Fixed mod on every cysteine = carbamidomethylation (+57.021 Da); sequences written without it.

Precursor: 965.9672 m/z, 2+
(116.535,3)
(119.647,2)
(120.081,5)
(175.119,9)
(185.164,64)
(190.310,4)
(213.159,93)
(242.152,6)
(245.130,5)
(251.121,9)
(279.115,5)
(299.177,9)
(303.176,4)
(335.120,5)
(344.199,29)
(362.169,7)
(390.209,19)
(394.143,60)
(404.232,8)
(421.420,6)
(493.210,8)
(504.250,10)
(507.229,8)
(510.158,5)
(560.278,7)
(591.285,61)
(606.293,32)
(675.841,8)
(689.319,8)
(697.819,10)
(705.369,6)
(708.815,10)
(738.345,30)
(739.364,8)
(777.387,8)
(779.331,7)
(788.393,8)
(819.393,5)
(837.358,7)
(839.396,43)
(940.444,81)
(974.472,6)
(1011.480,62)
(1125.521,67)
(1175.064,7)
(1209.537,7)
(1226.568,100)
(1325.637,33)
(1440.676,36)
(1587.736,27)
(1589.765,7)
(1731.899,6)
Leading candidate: VIMFDVTNATTFSNSQR (0.99)
Molecular formula: C83H131N23O28S; Monoisotopic mass: 1929.9255 Da; Matched intensity: 86%
Labelled peaks: 1226.568 [y11+] | 213.159 [b2+] | 940.444 [y8+] | 1125.521 [y10+] | 185.164 [a2+] | 1011.480 [y9+] | 591.285 [y5+] | 394.143 [int(MFD)] | 839.396 [y7+] | 1440.676 [y13+] | 1325.637 [y12+] | 606.293 [b5+] | 738.345 [y6+] | 344.199 [b3+] | 1587.736 [y14+] | 390.209 [y3+] | 504.250 [y4+] | 251.121 [int(MF-CO)] | 175.119 [y1+] | 493.210 [int(MFDV)] | 788.393 [b7-H2O+] | 1209.537 [y11-NH3+] | 362.169 [int(FDV)] | 974.472 [b9-NH3+] | 705.369 [b6+] | 279.115 [int(MF)] | 245.130 [int(IM)] | 120.081 [immonium F] | 303.176 [y2+]

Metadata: Biological source: Homo sapiens. The spectra were recorded with HCD fragmentation.